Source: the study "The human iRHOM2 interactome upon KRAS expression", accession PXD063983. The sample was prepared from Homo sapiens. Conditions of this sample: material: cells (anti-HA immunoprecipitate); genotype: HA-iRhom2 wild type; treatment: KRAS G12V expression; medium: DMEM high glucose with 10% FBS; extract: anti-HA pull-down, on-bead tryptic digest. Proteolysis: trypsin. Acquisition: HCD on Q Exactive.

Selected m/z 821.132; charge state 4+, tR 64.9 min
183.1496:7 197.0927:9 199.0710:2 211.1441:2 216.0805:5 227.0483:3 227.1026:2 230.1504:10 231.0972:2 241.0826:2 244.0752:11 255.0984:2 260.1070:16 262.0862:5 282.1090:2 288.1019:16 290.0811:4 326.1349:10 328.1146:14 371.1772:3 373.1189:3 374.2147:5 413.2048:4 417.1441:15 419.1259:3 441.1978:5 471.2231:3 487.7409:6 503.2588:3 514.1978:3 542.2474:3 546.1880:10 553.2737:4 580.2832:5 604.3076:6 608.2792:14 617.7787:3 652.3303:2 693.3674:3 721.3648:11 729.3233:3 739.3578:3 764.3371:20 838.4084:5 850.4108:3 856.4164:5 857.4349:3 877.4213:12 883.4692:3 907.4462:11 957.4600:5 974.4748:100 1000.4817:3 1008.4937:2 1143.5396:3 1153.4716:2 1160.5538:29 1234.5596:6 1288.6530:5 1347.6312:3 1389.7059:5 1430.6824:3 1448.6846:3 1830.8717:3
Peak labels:
ion	m/z
y8	974.47
y9	1160.55
y6	764.34
a2	260.11
b2	288.10
b3	417.14
int. PDD	328.11
y7	877.42
int. C(+57.02)T-18	244.08
b4	546.19
int. TK	230.15
int. PI-28	183.15
y5	604.31
y8(2+)	487.74
int. C(+57.02)T	262.09
y10	1288.65
y3	374.21
int. PDDI	441.20
y11	1389.71
int. C(+57.02)E	290.08
int. C(+57.02)EE	419.13
int. PIC(+57.02)	371.18
int. PASSGA	471.22
y4	503.26
int. WPDD	514.20
int. PIC(+57.02)TEQ	729.32
int. PDDIT	542.25
int. TE	231.10
int. EP	227.10
y16(2+)	1008.49
int. PI	211.14
Candidate peptides: {"(+26.02)-TC(+57.02)EEPASSGAHIWPDDITKWPIC(+57.02)TEQAR": "good"}
Intensity explained: 69%
Backbone bonds with an ion: 13 of 27
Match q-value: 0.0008
Species: Homo sapiens
Order not shown by the fragments: T1-C2, P5-I12, W13-I17, Q26-R28